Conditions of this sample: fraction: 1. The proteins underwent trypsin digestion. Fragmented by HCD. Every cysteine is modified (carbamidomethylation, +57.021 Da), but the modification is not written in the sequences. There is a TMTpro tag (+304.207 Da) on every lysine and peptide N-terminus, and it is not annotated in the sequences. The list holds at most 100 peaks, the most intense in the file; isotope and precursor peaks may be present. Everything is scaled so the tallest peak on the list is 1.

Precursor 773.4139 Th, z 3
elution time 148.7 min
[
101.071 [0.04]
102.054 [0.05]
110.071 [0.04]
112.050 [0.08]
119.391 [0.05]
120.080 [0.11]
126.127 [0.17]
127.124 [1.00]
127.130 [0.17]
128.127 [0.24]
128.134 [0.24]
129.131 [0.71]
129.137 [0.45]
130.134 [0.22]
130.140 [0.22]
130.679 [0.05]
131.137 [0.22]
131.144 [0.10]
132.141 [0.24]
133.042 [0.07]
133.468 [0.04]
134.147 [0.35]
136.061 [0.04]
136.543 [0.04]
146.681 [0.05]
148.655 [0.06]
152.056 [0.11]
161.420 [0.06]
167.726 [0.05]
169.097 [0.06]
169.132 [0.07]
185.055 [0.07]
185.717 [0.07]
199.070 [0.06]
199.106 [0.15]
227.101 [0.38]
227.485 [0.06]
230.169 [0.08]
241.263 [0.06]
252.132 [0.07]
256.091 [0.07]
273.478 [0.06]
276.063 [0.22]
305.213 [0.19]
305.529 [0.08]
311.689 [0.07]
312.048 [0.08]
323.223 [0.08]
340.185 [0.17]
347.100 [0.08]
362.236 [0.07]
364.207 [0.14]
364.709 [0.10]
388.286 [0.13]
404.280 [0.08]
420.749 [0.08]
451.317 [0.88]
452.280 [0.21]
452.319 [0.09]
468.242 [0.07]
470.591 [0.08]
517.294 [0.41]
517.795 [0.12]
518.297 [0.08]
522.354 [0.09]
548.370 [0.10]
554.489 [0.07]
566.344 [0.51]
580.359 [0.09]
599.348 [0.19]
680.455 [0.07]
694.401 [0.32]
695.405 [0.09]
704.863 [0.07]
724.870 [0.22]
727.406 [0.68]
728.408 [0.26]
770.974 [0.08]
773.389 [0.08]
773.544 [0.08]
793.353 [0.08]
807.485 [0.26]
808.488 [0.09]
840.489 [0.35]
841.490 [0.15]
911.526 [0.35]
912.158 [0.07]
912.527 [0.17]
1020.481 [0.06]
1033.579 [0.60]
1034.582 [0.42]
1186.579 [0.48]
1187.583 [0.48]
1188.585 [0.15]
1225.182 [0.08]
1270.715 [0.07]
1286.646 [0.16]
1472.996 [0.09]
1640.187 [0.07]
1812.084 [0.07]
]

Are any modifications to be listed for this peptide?
Modifications to report: none.

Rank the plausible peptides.
  FFQLACDVPELQDK	99%

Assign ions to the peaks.
127.124 [reporter], 451.317 [y1], 129.131 [reporter], 727.406 [b3], 1033.579 [y6], 566.344 [y2], 1186.579 [b7], 1187.583 [b7 13C], 129.137 [reporter], 1034.582 [y6 13C], 517.294 [y6^2], 227.101 [internal PE], 840.489 [b4], 911.526 [b5], 134.147 [reporter], 694.401 [y3], 807.485 [y4], 728.408 [b3 13C], 128.134 [reporter], 128.127 [reporter], 132.141 [reporter], 131.137 [reporter], 130.134 [reporter], 130.140 [reporter], 276.063 [internal CD], 452.280 [b1], 599.348 [b2], 305.213 [whole tag], 126.127 [reporter], 340.185 [internal PEL], 912.527 [b5 13C], 127.130 [reporter], 841.490 [b4 13C], 199.106 [internal PE-CO], 1188.585 [b7 13C2], 517.795 [y6^2 13C], 120.080 [F immonium], 131.144 [reporter], 452.319 [y1 13C], 695.405 [y3 13C], 808.488 [y4 13C], 347.100 [internal ACD], 518.297 [y6^2 13C2], 468.242 [internal PELQ], 133.042 [C(cam) immonium], 102.054 [E immonium], 101.071 [Q immonium]

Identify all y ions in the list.
y1, y2, y3, y4 and y6.

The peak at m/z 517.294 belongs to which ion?
The m/z 517.294 peak is y6^2, meaning the last 6 residues (PELQDK), charge 2+.